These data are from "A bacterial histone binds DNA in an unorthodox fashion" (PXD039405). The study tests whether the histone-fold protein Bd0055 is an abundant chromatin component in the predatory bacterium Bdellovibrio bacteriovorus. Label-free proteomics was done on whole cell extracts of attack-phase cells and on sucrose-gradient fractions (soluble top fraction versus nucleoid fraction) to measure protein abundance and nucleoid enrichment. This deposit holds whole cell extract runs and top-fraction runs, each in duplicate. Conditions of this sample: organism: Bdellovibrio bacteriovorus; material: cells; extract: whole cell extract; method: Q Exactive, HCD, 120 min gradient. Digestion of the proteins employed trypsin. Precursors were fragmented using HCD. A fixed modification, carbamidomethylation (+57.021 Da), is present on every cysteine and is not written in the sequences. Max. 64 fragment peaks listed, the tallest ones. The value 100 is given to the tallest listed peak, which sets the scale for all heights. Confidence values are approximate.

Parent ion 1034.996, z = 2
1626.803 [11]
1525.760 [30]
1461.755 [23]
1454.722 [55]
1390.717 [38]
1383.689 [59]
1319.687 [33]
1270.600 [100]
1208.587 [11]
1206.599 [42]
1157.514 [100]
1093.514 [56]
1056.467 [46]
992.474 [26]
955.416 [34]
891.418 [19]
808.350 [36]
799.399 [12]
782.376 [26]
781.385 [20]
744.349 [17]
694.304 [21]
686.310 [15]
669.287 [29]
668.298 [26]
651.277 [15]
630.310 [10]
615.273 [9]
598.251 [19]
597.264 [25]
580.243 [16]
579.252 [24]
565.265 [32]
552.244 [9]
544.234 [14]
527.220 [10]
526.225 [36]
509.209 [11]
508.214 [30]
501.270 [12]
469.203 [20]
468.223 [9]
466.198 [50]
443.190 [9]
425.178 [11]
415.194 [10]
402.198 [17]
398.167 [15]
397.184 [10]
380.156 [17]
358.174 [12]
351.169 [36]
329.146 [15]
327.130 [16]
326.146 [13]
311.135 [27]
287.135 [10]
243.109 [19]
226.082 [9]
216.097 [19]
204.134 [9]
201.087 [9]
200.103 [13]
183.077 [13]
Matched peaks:
204.134 y2 +GK
351.169 y3 +M[+15.9949]
466.198 y4 +D
565.265 y5 +V
694.304 y6 +E
808.350 y7 +N
955.416 y8 +F
1056.467 y9 +T
1157.514 y10 +T
1270.600 y11 +L
1383.689 y12 +L
1454.722 y13 +A
1525.760 y14 +A
1626.803 y15 +T
201.087 b2 +EA
329.146 b3 +Q
443.190 b4 +N
544.234 b5 +T
615.273 b6 +A
686.310 b7 +A
799.399 b8 +L
402.198 y4-CH4SO
501.270 y5-CH4SO
630.310 y6-CH4SO
744.349 y7-CH4SO
891.418 y8-CH4SO
992.474 y9-CH4SO
1093.514 y10-CH4SO
1206.599 y11-CH4SO
1319.687 y12-CH4SO
1390.717 y13-CH4SO
1461.755 y14-CH4SO
183.077 b2-H2O
311.135 b3-H2O
425.178 b4-H2O
526.225 b5-H2O
597.264 b6-H2O
598.251 b6-NH3
668.298 b7-H2O
669.287 b7-NH3
781.385 b8-H2O
782.376 b8-NH3
415.194 a4
200.103 int AQ
216.097 int NT
243.109 int QN
287.135 int NTA
358.174 int NTAA
ID: EAQNTAALLTTFNEVDM[+15.9949]GK
Confidence in the match: 0.99
Mods: oxidation on M17
Chemical formula: C87H141N23O33S
Calculated monoisotopic mass: 2067.9783 Da
Matched intensity: 85%
Backbone bonds with an ion: 16 of 18
Species: Bdellovibrio bacteriovorus
Order not fixed by the main ion series: E1-A2, G18-K19